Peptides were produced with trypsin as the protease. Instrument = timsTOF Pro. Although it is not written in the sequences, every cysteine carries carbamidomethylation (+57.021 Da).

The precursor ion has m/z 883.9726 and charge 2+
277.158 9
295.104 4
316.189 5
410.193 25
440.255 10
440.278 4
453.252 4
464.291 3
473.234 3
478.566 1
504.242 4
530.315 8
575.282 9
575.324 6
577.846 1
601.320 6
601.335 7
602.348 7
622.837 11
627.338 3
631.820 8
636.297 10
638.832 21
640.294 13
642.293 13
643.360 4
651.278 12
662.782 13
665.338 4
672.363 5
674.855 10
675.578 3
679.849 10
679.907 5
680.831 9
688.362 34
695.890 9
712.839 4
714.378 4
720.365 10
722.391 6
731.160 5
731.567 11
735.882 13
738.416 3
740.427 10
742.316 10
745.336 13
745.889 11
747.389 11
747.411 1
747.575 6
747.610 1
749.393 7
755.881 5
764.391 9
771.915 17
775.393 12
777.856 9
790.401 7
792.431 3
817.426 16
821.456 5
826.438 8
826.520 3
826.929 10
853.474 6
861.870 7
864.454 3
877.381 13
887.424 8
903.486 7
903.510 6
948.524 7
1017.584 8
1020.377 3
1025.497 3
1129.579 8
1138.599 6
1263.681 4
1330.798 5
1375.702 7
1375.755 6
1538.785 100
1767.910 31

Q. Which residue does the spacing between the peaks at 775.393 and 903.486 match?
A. Gap of 128.093 observed, consistent with residue mass 128.095 for lysine (K).

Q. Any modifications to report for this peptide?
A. Modifications to report: none.

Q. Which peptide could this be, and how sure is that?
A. YLLGQEAKPEFVYLP (prob. 0.99)

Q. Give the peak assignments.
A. 1538.785 is b13, 688.362 is b12++, 638.832 is b11++, 817.426 is b14-H2O++, 775.393 is b7, 745.889 is y13++, 679.849 is b12-NH3++, 636.297 is internal PEFVY, 680.831 is y12-NH3++, 277.158 is b2, 1129.579 is b10, 826.438 is b14++, 749.393 is y6-H2O, 1375.702 is b12, 903.486 is b8, 575.324 is b5, 864.454 is y7, 473.234 is internal PEFV